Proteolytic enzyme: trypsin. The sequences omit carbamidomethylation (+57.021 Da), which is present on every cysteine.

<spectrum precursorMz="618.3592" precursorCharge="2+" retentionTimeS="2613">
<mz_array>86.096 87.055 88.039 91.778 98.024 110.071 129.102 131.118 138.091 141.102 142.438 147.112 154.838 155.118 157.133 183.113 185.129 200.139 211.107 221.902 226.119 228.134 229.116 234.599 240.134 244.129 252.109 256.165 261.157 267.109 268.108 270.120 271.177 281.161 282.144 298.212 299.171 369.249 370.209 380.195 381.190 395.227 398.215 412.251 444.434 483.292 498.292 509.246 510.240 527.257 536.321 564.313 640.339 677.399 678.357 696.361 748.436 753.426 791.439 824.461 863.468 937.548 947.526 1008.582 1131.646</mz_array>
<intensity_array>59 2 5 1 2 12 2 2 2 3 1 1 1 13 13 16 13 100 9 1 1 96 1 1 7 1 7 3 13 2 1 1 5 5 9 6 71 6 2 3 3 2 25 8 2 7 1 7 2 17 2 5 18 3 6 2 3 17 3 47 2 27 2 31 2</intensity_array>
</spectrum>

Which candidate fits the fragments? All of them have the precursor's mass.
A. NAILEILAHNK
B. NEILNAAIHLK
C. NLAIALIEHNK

Option C.

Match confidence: almost certain, 99%
Annotation: y1 = 147.112, y2 = 261.157, y3 = 398.215, y4 = 527.257, y5 = 640.339, y6 = 753.426, y7 = 824.461, y8 = 937.548, y9 = 1008.582, b2 = 228.134, b3 = 299.171, b4 = 412.251, b5 = 483.292, y1-H2O = 129.102, y2-NH3 = 244.129, y3-NH3 = 381.190, y4-H2O = 509.246, b2-NH3 = 211.107, b3-H2O = 281.161, b3-NH3 = 282.144, b4-NH3 = 395.227, a1 = 87.055, a2 = 200.139, a3 = 271.177, internal LA-CO = 157.133, internal LA = 185.129, internal HN = 252.109, internal AIA = 256.165, internal EH = 267.109, internal LAI = 298.212, internal LAIA = 369.249, internal IEH = 380.195, imm L/I = 86.096, imm H = 110.071